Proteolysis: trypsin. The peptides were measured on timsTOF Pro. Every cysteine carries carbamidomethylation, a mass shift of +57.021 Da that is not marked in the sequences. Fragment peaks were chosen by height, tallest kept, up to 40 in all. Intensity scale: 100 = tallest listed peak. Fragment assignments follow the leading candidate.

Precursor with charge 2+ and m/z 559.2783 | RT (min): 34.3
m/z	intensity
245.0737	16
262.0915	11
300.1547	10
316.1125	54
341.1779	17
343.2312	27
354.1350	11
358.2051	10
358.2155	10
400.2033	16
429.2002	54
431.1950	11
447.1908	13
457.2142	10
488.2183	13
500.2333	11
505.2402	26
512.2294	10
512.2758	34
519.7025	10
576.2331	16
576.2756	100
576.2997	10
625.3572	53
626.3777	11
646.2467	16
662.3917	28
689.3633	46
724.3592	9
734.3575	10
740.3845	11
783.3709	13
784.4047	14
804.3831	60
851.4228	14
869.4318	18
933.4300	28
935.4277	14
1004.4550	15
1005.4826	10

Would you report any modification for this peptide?
Yes, the peptide bears oxidation on M7.

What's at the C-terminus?
K (lysine).

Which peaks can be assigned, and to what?
576.28 -> y5; 804.38 -> y7; 316.11 -> internal-AED; 429.20 -> b4; 625.36 -> y6-CH4SO; 689.36 -> y6; 512.28 -> y5-CH4SO; 933.43 -> y8; 505.24 -> y4; 869.43 -> y8-CH4SO; 341.18 -> y3-NH3; 245.07 -> internal-ED; 1004.46 -> y9; 488.22 -> y4-NH3; 740.38 -> y7-CH4SO; 300.15 -> internal-DLA; 358.21 -> y3

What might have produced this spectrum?
LAEDLAM(ox)NPK (99%)